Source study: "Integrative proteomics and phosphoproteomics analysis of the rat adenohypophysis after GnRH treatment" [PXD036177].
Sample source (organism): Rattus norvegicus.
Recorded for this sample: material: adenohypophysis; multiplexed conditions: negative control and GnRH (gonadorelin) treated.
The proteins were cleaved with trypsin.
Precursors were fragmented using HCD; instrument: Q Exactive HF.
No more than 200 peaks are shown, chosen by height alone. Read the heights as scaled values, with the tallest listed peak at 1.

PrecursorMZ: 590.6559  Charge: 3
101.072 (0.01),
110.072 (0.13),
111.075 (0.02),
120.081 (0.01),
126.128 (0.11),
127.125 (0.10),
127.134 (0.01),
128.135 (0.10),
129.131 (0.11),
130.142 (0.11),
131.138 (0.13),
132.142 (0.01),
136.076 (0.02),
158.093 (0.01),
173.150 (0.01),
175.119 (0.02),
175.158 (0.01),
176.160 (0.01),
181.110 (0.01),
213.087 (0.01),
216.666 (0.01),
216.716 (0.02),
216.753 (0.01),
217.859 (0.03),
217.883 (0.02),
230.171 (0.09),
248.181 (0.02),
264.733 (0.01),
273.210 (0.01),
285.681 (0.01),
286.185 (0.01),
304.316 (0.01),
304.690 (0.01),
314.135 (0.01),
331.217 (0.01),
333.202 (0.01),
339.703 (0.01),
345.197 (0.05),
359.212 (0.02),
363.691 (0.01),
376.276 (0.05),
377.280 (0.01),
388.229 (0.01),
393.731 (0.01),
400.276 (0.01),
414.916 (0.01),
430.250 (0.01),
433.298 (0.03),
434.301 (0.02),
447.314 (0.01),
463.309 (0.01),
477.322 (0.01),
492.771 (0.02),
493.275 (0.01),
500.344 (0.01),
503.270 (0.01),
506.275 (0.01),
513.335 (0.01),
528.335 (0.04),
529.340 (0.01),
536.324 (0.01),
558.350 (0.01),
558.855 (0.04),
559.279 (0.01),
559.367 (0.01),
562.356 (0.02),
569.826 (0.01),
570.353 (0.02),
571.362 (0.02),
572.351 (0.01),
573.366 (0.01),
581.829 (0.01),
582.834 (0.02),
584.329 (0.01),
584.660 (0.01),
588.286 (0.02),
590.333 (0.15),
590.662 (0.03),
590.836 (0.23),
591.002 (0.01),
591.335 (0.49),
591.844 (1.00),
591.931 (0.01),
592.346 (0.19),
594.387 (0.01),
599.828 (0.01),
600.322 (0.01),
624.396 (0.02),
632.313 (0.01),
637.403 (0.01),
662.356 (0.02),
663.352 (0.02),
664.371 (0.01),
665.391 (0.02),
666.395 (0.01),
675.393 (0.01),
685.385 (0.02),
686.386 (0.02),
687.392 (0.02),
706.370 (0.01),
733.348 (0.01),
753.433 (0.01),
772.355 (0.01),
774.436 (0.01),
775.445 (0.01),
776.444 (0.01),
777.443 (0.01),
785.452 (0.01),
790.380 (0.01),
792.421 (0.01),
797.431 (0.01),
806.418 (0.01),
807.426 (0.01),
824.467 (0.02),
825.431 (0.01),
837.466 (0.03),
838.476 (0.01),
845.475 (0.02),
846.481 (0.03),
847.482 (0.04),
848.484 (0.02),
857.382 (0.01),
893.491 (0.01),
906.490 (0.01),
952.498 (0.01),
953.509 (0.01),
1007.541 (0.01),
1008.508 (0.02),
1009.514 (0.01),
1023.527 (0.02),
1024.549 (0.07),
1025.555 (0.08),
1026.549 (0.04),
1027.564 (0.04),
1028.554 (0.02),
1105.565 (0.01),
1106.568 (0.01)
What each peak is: y1 175.12, y4 536.32, y5 664.37, y6 792.42, y7 893.49, y8 1008.51, y9 1105.57, b2 400.28, b3 528.34, b4 665.39, b4++ 333.20, b8 1106.57, y1-NH3 158.09, y6-H2O 774.44, a3 500.34, a4 637.40, internal PDT 314.14, imm Q 101.07, imm H 110.07, imm F 120.08, tag ion 230.17, tag reporter 126.13, tag reporter 127.13, tag reporter 127.13, tag reporter 128.14, tag reporter 129.13, tag reporter 130.14, tag reporter 131.14, imm H 13C 111.08, tag reporter 13C 132.14, b3 13C 529.34, b4 13C 666.40, y8 13C 1009.51
Sequence: [TMT6plex]-GLQHPDTQQTFIR (0.99)
Mods: a TMT 6/10/11-plex tag on the N-terminus | Chemical formula: C75[13C]4H125N22[15N]O23 | Mass error: +2.0 ppm | Bonds covered: 9 of 12 | Protein match: Uncharacterized protein RGD1309263_predicted (Tmco6, A6J328) | Stretches of unproven order: G1-L2, T10-I12